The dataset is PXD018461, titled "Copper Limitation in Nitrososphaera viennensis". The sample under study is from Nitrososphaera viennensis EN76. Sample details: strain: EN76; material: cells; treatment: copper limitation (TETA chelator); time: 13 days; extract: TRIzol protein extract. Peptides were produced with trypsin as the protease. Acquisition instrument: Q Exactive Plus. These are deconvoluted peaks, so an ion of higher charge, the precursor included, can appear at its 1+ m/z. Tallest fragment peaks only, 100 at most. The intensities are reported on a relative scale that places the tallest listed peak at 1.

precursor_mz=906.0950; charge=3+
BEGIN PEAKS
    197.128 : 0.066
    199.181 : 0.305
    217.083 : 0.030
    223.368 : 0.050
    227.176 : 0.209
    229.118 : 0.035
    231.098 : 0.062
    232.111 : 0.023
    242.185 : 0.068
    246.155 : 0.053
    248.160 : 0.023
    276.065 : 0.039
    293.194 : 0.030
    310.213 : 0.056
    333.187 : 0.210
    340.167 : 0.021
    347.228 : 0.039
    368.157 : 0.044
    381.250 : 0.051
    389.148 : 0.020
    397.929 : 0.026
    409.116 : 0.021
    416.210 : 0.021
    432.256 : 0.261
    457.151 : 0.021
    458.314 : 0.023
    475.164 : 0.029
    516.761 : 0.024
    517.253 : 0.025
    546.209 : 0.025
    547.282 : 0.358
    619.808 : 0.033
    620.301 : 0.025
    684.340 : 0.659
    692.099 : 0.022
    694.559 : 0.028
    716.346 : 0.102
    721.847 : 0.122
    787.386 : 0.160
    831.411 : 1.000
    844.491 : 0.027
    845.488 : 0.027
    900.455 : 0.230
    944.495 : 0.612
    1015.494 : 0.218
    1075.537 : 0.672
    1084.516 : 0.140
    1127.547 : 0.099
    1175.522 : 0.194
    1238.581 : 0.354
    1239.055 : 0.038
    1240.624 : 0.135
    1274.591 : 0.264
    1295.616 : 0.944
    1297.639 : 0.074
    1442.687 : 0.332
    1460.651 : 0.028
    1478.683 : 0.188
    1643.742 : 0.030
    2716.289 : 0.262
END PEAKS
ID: KLSEEEALDC[Carbamidomethyl]VFGYMIFHDVSAR (confidence 99%)
PTMs: carbamidomethylation on C10
Elemental formula: C120H182N30O38S2
Calculated monoisotopic mass: 2715.2673 Da
Precursor error: -1.5 ppm
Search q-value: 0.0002
Protein: Putative fumarylacetoacetate hydrolase (NVIE_008040, A0A060HI98)
Protein positions: 147-169
Organism: Nitrososphaera viennensis
Precursor neutral mass: 2715.263 Da
Fragment matches:
217.083 → SE internal
229.118 → LD internal
242.185 → b2
246.155 → y2
276.065 → DC[Carbamidomethyl] internal
333.187 → y3
368.157 → FGY internal
389.148 → LDC[Carbamidomethyl] internal
416.210 → y7 2+
432.256 → y4
475.164 → SEEE internal
547.282 → y5
619.808 → y10 2+
684.340 → y6
716.346 → b6
721.847 → y12 2+
787.386 → b7
831.411 → y7
944.495 → y8
1015.494 → b9
1075.537 → y9
1175.522 → b10
1274.591 → b11
1295.616 → y11
1442.687 → y12
1478.683 → b13